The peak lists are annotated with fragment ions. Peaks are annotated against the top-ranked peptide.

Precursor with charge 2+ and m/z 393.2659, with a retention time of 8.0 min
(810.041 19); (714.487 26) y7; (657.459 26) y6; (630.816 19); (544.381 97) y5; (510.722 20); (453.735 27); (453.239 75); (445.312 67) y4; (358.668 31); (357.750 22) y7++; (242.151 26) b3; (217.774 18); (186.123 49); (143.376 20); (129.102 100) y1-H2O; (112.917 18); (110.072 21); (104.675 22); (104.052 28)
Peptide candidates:
#1 AGIVGLKK, probability 0.99
Modifications: none; Formula: C36H68N10O9; Theoretical neutral mass: 784.5171 Da; Precursor mass error: +0.2 ppm; Intensity explained: 50%; Bonds covered: 4 of 7; From protein: Electron transport complex protein RnfC (CPZ25_010660, A0A4P9C8F2); Organism: Eubacterium maltosivorans; Order not shown by the fragments: G5-K8

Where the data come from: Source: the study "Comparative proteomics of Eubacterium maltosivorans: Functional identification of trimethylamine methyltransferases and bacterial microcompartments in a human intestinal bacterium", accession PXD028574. Sampled organism(s): Eubacterium maltosivorans. Protease for the digest: trypsin. Acquisition details: instrument Orbitrap Exploris 480, fragmentation HCD.